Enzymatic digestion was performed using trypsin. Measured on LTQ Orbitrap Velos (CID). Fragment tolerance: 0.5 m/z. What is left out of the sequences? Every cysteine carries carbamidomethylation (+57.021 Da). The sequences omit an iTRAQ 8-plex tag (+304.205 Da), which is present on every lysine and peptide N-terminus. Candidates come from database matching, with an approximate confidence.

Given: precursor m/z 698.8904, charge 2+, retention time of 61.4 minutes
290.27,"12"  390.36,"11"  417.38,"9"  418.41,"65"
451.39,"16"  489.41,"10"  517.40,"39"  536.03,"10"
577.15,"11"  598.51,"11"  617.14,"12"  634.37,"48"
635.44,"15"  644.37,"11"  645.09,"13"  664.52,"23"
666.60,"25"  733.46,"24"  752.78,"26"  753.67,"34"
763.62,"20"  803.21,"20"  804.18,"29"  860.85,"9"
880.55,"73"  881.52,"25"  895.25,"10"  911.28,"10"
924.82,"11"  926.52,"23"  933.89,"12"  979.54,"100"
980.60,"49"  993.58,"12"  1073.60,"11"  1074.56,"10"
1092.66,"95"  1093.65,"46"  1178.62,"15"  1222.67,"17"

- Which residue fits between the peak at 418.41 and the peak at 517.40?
  Delta = 98.99; match: valine (V) (residue mass 99.07).

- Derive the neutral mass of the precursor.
  1395.766 Da, where the mass equals 2 times (m/z − 1.00728).

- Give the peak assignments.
  y2+: 290.27
a1+: 390.36
b1+: 418.41
a2+: 489.41
b2+: 517.40
y6+: 634.37
y6+ M+1: 635.44
b3+: 664.52
y7+: 733.46
b4+: 763.62
y8+: 880.55
y8+ M+1: 881.52
y9+: 979.54
y9+ M+1: 980.60
b9+: 1222.67

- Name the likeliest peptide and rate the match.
  1) LVFVGASEDR | very high, 99%

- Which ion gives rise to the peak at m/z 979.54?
  Identity of m/z 979.54: y9+ - the last 9 residues (VFVGASEDR), charge 1+.

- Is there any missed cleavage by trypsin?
  None were missed.

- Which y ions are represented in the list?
  y2, y6, y7, y8 and y9.